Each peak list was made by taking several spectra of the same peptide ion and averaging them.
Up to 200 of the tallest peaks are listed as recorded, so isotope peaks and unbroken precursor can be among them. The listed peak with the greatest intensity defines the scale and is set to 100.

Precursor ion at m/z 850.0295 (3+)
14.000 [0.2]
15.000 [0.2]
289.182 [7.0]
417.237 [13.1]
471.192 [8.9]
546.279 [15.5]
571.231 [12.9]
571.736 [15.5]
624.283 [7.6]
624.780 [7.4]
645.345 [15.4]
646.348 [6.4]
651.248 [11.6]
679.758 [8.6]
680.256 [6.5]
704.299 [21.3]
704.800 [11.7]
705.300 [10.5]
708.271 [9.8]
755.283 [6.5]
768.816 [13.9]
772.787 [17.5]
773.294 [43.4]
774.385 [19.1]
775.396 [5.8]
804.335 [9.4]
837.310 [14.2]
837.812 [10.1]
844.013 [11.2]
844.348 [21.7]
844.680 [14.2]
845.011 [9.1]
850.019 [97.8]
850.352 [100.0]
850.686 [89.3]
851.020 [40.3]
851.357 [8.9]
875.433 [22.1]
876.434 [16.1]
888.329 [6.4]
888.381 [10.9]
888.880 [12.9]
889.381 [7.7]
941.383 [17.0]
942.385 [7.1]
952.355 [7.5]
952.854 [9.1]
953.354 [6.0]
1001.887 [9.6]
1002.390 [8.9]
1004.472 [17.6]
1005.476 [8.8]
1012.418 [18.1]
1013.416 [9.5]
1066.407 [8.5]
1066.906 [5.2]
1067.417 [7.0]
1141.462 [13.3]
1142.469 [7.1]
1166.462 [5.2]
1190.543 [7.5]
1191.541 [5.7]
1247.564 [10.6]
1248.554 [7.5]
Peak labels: 289.182 [y3], 417.237 [y5], 471.192 [b9++], 546.279 [y6], 571.231 [b11++], 571.736 [b11++ isotope], 624.283 [y13++], 624.780 [y13++ isotope], 645.345 [y7], 646.348 [y7 isotope], 651.248 [b12++], 679.758 [b13++], 680.256 [b13++ isotope], 704.299 [y14++], 704.800 [y14++ isotope], 705.300 [y14++ 2nd isotope], 708.271 [b14++], 755.283 [b7-H2O], 768.816 [y15++], 772.787 [b15++], 773.294 [b7], 774.385 [y8], 775.396 [y8 isotope], 804.335 [y16++], 837.310 [b16++], 837.812 [b16++ isotope], 844.013 [p-H2O+++], 844.348 [p-NH3+++], 844.680 [p-NH3+++ isotope], 845.011 [p-NH3+++ 2nd isotope], 850.019 [p+++], 850.352 [p+++ isotope], 850.686 [p+++ 2nd isotope], 851.020 [p+++ 3rd isotope], 875.433 [y9], 876.434 [y9 isotope], 888.381 [y18++], 888.880 [y18++ isotope], 889.381 [y18++ 2nd isotope], 941.383 [b9], 942.385 [b9 isotope], 952.355 [b18++], 952.854 [b18++ isotope], 953.354 [b18++ 2nd isotope], 1001.887 [b19++], 1002.390 [b19++ isotope], 1004.472 [y10], 1005.476 [y10 isotope], 1012.418 [b10], 1013.416 [b10 isotope], 1066.407 [b20++], 1066.906 [b20++ isotope], 1067.417 [b20++ 2nd isotope], 1141.462 [b11], 1142.469 [b11 isotope], 1190.543 [y12], 1191.541 [y12 isotope], 1247.564 [y13], 1248.554 [y13 isotope]
Leading candidate: EREEGGDPAAEC[+57.0215]GGEETEVEGAAAK
Chance of being right: 0.99
Other contenders: none close
Mods: carbamidomethylation on C12 | Matched intensity: 98% | Bonds covered: 14 of 24

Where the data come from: This one is from Zea mays. Fragmentation mode: CID.